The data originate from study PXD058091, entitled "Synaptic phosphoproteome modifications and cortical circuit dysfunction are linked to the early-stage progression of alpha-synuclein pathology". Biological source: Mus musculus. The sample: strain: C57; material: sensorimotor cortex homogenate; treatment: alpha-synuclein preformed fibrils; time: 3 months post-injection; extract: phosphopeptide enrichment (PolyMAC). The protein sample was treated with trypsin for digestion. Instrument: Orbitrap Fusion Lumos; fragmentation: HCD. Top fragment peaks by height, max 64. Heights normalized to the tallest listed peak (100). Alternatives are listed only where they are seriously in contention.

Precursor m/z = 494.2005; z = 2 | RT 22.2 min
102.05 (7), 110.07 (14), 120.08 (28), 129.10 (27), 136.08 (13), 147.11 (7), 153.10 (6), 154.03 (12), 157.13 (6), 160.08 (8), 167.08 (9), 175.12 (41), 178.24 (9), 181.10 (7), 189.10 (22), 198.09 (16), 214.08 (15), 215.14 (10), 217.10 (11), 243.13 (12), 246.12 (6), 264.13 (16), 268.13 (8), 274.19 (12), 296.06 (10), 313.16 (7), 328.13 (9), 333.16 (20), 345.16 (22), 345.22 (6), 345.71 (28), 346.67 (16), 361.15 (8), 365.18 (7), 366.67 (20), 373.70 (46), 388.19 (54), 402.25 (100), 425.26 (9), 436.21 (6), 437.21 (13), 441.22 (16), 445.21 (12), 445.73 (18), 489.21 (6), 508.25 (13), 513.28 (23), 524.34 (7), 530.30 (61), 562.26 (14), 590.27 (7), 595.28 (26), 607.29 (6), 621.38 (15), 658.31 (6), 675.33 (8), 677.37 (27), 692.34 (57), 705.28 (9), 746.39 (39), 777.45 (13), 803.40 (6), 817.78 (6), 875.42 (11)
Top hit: GGT[Phospho]PSAFDR
Certainty: high
Lower-ranked matches: n/a
Formula: C38H59N12O17P
Bond coverage: 5 of 8
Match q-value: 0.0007
Marked peaks: imm F at 120.08, y1 at 175.12, b3-H3PO4 at 198.09, b3 at 296.06, y6²⁺ at 346.67, y7-H3PO4²⁺ at 388.19, y3 at 437.21, precursor-H3PO4²⁺ at 445.21, y4 at 508.25, y5 at 595.28, y6 at 692.34